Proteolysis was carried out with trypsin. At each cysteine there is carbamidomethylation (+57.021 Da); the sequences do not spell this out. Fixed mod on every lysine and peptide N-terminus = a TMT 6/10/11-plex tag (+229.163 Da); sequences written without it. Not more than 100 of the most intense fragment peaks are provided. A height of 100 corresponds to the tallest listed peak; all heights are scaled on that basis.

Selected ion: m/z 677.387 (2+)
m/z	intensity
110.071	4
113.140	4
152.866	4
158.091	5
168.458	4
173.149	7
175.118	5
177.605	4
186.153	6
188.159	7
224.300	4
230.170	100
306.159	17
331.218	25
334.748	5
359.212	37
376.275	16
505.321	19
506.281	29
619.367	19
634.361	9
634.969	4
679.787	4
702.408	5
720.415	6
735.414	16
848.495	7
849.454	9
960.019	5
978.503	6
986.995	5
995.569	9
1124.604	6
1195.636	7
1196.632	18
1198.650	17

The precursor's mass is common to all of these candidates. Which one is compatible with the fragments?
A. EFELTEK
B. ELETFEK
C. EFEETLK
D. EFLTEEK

Choice D, EFLTEEK. Looking at matched b and y ions, we get 8 for A, 6 for B, 6 for C and 12 for D.

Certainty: 0.99
Labelled peaks: tag ion at 230.170, a1 at 331.218, b1 at 359.212, y1 at 376.275, y2 at 505.321, b2 at 506.281, b3 at 619.367, y3 at 634.361, b4-H2O at 702.408, b4 at 720.415, y4 at 735.414, y5 at 848.495, b5 at 849.454, b6 at 978.503, y6 at 995.569